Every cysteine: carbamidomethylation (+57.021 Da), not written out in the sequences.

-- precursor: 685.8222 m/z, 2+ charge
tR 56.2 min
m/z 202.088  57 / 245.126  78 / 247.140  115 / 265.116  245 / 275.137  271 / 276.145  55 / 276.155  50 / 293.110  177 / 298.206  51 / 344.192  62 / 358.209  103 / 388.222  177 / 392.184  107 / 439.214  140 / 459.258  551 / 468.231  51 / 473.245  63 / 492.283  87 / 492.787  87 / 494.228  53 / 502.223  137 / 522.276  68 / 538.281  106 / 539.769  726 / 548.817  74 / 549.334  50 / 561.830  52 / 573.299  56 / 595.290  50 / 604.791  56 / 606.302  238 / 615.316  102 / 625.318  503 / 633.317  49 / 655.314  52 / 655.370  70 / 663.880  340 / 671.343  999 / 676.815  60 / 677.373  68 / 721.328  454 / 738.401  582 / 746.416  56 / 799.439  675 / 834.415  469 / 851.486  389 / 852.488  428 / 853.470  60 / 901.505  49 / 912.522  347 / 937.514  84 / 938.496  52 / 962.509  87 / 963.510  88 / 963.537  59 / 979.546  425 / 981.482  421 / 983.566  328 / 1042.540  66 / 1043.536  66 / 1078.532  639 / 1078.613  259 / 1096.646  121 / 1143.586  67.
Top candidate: YEPFLDCALSR (99%)
PTMs: only the fixed ones | Chemical formula: C61H91N15O19S | Theoretical neutral mass: 1369.6336 Da | Precursor mass error: -2.8 ppm | Explained intensity: 29% | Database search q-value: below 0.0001 | Protein match: Phosphatidylinositol 4,5-bisphosphate 3-kinase catalytic subunit beta isoform (PIK3CB, P42338) | Protein positions: 648-658 | Residues whose order the peaks leave open: Y1-E2, C7-R11
Matched peaks: {"y2-NH3": 245.126, "a2": 265.116, "b2": 293.110, "y3-NH3": 358.209, "y9^2": 539.769, "y10-H2O^2": 595.290, "y5": 606.302, "precursor-H2O^2": 676.815, "y6": 721.328, "y7": 834.415, "y8": 981.482, "y9": 1078.532}
Probable co-eluting peptide: EYVQLISVYEK [z=2] - y2 276.155, y5 625.318, y6 738.401, y7 851.486, y8 979.546, y9 1078.613

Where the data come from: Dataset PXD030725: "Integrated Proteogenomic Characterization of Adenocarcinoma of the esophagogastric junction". Organism(s): Homo sapiens. Sample conditions: material: esophagogastric junction tissue. Proteolysis was carried out with trypsin. Spectra were acquired on autoflex.